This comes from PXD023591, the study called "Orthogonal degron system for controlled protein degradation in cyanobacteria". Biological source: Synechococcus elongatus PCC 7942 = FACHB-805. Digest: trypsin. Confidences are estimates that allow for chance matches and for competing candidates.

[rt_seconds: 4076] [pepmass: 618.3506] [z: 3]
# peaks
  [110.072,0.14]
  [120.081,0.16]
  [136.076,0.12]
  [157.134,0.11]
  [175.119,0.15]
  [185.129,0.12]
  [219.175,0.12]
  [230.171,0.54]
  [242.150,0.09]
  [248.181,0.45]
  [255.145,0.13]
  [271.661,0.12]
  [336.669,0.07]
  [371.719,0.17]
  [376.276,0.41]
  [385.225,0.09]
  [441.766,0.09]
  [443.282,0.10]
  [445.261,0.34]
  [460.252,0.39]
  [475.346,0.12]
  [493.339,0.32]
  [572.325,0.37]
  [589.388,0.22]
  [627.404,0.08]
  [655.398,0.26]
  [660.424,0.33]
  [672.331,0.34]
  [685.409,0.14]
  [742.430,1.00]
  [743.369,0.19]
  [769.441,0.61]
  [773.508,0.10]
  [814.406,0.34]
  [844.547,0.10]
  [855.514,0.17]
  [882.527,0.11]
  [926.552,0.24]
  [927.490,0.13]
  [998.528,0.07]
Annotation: 175.119 = y1 +R; 460.252 = y4 +TSP; 672.331 = y6 +PD; 336.669 = y6²⁺; 743.369 = y7 +A; 814.406 = y8 +A; 927.490 = y9 +I; 998.528 = y10 +A; 443.282 = b3 +(tmt)-AAA; 572.325 = b4 +E; 685.409 = b5 +L; 742.430 = b6 +G; 855.514 = b7 +L; 926.552 = b8 +A; 255.145 = y2-NH3; 157.134 = int LA-CO; 185.129 = int LA; 242.150 = int GLA; 230.171 = cleaved tag
Candidate sequences:
* (tmt)-AAAELGLAIAAPDTSPR - secure, 99%
Modifications: a TMT 6/10/11-plex tag on the N-terminus
Elemental formula: C78[13C]4H138N21[15N]O26
Calculated monoisotopic mass: 1852.0257 Da
Precursor error: +2.3 ppm
Bond coverage: 11 of 16
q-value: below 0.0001
Observed mass: 1852.030 Da
Likely co-fragmented peptide: (tmt)-GGTPINIQAIANVK(tmt) (3+), giving 376.276 = y1; 445.261 = b3; 475.346 = y2; 589.388 = y3; 655.398 = b5; 660.424 = y4; 769.441 = b6; 773.508 = y5; 844.547 = y6; 882.527 = b7